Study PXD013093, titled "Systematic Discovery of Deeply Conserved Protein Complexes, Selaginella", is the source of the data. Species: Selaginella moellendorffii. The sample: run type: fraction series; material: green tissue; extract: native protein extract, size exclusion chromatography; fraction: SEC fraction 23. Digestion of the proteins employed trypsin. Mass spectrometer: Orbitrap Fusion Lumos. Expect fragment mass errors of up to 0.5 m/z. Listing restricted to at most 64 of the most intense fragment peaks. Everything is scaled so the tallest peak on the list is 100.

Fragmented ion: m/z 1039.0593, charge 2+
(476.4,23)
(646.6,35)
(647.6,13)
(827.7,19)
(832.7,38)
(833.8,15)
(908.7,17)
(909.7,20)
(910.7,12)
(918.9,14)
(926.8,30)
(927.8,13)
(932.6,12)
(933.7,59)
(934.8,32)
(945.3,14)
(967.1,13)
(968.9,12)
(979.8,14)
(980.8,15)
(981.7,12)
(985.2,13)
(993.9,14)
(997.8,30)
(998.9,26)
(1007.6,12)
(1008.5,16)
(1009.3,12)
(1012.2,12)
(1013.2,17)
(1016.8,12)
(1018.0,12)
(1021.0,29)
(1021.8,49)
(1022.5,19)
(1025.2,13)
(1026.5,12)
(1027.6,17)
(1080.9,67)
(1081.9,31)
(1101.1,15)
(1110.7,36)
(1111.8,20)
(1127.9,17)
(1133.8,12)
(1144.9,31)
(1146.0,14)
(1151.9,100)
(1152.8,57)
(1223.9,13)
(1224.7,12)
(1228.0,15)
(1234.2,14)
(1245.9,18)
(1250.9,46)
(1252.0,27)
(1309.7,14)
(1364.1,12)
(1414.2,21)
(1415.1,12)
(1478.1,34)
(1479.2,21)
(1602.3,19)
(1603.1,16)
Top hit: NATEAINLVAFTWGLSTLR - near certain
Calculated mass: 2076.1004 Da; Precursor error: +1.8 ppm; Explained intensity: 60%; Bond coverage: 9 of 18; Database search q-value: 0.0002; Observed mass: 2076.104 Da; Order not fixed by the main ion series: N1-I6, G14-L15, S16-R19
Explained peaks:
y4 476.4
y6 646.6
y6 M+1 647.6
b8 827.7
y7 832.7
y7 M+1 833.8
b9-H2O 908.7
b9-NH3 909.7
b9-NH3 M+1 910.7
b9 926.8
b9 M+1 927.8
y8 933.7
y8 M+1 934.8
b10-H2O 979.8
b10-NH3 980.8
b10-NH3 M+1 981.7
b10 997.8
y9 1080.9
y9 M+1 1081.9
b11-NH3 1127.9
b11 1144.9
b11 M+1 1146.0
y10 1151.9
y10 M+1 1152.8
b12 1245.9
y11 1250.9
y11 M+1 1252.0
y12 1364.1
y13 1478.1
y13 M+1 1479.2